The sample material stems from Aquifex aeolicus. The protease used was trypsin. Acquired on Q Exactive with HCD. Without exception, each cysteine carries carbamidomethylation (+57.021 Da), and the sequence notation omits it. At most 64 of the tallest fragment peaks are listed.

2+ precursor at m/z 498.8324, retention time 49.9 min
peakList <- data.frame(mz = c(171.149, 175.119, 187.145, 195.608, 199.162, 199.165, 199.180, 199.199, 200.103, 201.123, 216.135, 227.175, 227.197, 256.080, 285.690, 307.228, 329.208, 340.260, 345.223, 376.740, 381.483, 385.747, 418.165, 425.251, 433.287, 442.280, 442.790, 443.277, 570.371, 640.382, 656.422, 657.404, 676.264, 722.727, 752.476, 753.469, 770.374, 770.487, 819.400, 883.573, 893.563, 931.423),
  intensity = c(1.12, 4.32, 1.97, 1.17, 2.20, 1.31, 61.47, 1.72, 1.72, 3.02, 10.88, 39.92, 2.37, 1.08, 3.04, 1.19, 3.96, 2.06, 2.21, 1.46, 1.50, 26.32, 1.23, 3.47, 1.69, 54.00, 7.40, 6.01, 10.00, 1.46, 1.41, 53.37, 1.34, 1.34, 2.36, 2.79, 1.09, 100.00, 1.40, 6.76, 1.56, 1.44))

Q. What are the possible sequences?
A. IILSKPGIR, confident, 99%

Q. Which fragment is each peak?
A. y1 175.119, a2 199.180, LS internal 201.123, SK internal 216.135, b2 227.175, y5^2+ 285.690, y6^2+ 329.208, b3 340.260, y3 345.223, y7-H2O^2+ 376.740, y7^2+ 385.747, y4-NH3 425.251, y8-H2O^2+ 433.287, y4 442.280, y5 570.371, y6-NH3 640.382, y6 657.404, y7-H2O 752.476, y7-NH3 753.469, y7 770.487, y8 883.573